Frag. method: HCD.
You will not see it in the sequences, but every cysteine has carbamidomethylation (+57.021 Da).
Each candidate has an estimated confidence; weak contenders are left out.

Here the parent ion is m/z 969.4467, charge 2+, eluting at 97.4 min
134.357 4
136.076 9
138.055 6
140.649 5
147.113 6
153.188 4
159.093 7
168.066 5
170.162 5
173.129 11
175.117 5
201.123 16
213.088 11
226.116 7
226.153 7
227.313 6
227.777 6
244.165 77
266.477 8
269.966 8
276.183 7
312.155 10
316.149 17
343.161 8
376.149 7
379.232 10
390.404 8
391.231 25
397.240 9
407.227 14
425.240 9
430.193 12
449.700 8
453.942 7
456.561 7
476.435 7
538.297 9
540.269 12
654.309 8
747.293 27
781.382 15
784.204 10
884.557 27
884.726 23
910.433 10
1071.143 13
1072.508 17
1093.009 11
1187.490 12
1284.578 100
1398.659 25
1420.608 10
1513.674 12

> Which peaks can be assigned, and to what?
147.113 [y1], 244.165 [y2], 391.231 [y3], 538.297 [y4], 781.382 [y6], 1072.508 [y8], 1284.578 [y10], 1398.659 [y11], 1513.674 [y12], 312.155 [b3], 425.240 [b4], 540.269 [b5], 654.309 [b6], 226.153 [y2-H2O], 407.227 [b4-H2O], 173.129 [IS-CO internal], 201.123 [IS internal], 213.088 [PD internal], 316.149 [SLD internal], 343.161 [LDN internal], 376.149 [PDY internal], 430.193 [SLDN internal], 747.293 [PDYQQD internal], 136.076 [immonium Y]

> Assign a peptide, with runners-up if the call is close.
#1 [-17.0265]-QISLDNPDYQQDFFPK (confidence 99%)